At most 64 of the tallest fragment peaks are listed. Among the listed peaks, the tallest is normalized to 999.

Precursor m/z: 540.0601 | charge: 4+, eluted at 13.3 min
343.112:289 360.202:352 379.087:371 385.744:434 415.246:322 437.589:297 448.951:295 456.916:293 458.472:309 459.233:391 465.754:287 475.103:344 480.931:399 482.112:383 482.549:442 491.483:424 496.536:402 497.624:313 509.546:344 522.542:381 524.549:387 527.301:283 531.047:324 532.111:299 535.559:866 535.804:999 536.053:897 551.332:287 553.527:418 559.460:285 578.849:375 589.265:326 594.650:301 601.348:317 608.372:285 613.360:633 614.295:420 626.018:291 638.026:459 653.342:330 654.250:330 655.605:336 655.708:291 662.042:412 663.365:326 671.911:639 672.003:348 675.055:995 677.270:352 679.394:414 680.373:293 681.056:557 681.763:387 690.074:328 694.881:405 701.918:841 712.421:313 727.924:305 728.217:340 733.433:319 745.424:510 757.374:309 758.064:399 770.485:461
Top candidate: GSRTGPLSGKKFGNPGEKLVK - 0.60; none of these - 0.40
Measured neutral mass: 2156.211 Da
What each peak is: y7 2+ at 385.744, b5 at 459.233, precursor-H2O 4+ at 535.559, precursor-NH3 4+ at 535.804, precursor-NH3 4+ iso1 at 536.053, b19 3+ at 638.026, y7 at 770.485

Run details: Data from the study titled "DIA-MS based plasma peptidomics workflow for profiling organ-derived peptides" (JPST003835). Taxon: Mus musculus. Sample details: material: liver; extract: endogenous peptide extract. Note that the peptides were measured with no protease digestion. Mass spectrometer: timsTOF HT.